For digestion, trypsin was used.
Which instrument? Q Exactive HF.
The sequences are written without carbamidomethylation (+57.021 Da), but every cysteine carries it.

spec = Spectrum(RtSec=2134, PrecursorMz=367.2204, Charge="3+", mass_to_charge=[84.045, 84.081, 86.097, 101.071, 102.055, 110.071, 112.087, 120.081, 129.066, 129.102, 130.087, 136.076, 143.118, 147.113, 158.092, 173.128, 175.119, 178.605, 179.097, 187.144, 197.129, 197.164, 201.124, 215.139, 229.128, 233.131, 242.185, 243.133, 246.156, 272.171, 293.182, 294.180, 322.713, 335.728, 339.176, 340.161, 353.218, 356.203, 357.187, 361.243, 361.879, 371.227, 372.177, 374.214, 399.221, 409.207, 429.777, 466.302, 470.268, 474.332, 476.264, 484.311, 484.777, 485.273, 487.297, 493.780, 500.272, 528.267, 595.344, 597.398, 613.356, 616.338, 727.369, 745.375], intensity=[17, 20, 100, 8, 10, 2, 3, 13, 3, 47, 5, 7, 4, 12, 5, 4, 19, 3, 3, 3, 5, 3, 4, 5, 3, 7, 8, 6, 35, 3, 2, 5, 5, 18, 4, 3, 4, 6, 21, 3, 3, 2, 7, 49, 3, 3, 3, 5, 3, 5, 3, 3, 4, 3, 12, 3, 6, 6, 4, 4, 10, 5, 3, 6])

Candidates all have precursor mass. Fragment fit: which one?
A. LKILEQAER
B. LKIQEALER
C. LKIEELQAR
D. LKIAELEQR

C (LKIEELQAR). For the b and y ions, the match counts are 5 for A, 4 for B, 10 for C and 4 for D.

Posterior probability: 99%
Marked peaks:
* 175.12 = y1
* 246.16 = y2
* 374.21 = y3
* 487.30 = y4
* 616.34 = y5
* 745.38 = y6
* 493.78 = y8++
* 242.19 = b2
* 484.31 = b4
* 613.36 = b5
* 158.09 = y1-NH3
* 229.13 = y2-NH3
* 356.20 = y3-H2O
* 357.19 = y3-NH3
* 179.10 = y3-NH3++
* 470.27 = y4-NH3
* 727.37 = y6-H2O
* 484.78 = y8-H2O++
* 485.27 = y8-NH3++
* 466.30 = b4-H2O
* 595.34 = b5-H2O
* 215.14 = internal IE-CO
* 243.13 = internal IE
* 353.22 = internal KIE-H2O
* 371.23 = internal KIE
* 372.18 = internal IEE
* 500.27 = internal KIEE
* 84.05 = immonium E-H2O
* 84.08 = immonium K-NH3
* 86.10 = immonium L/I
* 101.07 = immonium Q
* 102.06 = immonium E
* 112.09 = immonium R-NH3